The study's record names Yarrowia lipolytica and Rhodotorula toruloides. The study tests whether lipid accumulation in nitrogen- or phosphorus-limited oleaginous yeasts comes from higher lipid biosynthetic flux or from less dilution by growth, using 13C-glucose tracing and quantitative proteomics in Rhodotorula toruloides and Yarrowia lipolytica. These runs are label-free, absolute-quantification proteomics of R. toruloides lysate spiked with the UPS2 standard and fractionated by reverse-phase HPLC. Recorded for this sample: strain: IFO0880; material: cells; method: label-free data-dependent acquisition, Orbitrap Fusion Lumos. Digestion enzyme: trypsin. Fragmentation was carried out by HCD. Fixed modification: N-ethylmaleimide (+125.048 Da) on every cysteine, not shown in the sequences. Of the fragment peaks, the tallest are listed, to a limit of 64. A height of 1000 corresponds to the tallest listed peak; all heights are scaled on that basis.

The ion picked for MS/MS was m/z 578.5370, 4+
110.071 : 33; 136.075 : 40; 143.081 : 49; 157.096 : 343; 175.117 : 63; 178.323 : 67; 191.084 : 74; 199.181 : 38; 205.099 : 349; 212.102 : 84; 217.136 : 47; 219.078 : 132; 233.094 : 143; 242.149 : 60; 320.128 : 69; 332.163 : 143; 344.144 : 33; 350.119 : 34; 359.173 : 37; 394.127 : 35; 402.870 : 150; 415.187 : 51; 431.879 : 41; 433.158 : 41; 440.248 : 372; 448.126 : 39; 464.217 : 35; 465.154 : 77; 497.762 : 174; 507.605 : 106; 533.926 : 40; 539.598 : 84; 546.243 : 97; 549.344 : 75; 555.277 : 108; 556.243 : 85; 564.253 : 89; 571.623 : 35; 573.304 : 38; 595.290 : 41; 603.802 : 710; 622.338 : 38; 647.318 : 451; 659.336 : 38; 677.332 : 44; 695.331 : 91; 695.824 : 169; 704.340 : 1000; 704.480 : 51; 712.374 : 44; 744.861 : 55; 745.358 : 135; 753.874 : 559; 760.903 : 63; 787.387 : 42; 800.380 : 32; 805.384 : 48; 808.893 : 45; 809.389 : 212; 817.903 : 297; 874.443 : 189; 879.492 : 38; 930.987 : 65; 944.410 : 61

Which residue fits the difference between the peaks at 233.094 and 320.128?
Difference 87.034, in line with serine (S) (residue mass 87.032).

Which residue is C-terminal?
Arginine, i.e. R.

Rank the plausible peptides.
1. TMSMLLQVNSPDDTRPHAAAR 0.99

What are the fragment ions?
* 110.071 = Imm-H
* 143.081 = int. AA
* 175.117 = y1
* 191.084 = int. MS-CO
* 205.099 = a2
* 219.078 = int. MS
* 233.094 = b2
* 242.149 = int. LQ
* 320.128 = b3
* 332.163 = int. SML
* 350.119 = int. MSM
* 402.870 = y11(3+)
* 431.879 = y12(3+)
* 433.158 = b4-H2O
* 440.248 = y8(2+)
* 497.762 = y9(2+)
* 546.243 = b5-H2O
* 555.277 = y10(2+)
* 564.253 = b5
* 595.290 = y11-NH3(2+)
* 603.802 = y11(2+)
* 622.338 = y6
* 647.318 = y12(2+)
* 677.332 = b6
* 695.331 = y13-H2O(2+)
* 695.824 = y13-NH3(2+)
* 704.340 = y13(2+)
* 744.861 = y14-H2O(2+)
* 745.358 = y14-NH3(2+)
* 753.874 = y14(2+)
* 787.387 = b7-H2O
* 808.893 = y15-H2O(2+)
* 809.389 = y15-NH3(2+)
* 817.903 = y15(2+)
* 874.443 = y16(2+)
* 879.492 = y8
* 930.987 = y17(2+)